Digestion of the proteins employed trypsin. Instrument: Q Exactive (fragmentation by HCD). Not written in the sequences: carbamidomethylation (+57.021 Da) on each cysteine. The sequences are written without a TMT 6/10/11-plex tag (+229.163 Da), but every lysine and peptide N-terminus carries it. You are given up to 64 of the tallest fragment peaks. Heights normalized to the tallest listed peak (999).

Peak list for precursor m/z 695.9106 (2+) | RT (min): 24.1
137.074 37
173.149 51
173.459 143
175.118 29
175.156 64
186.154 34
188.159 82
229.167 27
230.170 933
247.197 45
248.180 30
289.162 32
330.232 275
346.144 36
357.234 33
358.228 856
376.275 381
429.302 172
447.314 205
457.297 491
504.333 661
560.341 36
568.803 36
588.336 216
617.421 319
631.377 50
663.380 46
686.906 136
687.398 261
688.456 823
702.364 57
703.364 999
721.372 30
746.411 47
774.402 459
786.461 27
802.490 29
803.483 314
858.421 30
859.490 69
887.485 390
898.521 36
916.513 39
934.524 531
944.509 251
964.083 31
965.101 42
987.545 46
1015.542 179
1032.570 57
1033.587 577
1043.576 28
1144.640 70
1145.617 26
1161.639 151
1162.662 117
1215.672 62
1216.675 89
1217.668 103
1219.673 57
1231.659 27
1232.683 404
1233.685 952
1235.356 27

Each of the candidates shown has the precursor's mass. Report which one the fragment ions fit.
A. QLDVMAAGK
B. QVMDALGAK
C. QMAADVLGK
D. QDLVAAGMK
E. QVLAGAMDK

QVMDALGAK, option B.

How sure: 0.99
Fragment annotation: 230.170 -> tag ion | 330.232 -> a1 | 346.144 -> int VMD | 358.228 -> b1 | 376.275 -> y1 | 429.302 -> a2 | 447.314 -> y2 | 457.297 -> b2 | 504.333 -> y3 | 560.341 -> a3 | 588.336 -> b3 | 617.421 -> y4 | 686.906 -> parent-H2O 2+ | 687.398 -> parent-NH3 2+ | 688.456 -> y5 | 703.364 -> b4 | 746.411 -> a5 | 774.402 -> b5 | 786.461 -> y6-NH3 | 803.483 -> y6 | 859.490 -> a6 | 887.485 -> b6 | 916.513 -> y7-H2O | 934.524 -> y7 | 944.509 -> b7 | 987.545 -> a8 | 1015.542 -> b8 | 1033.587 -> y8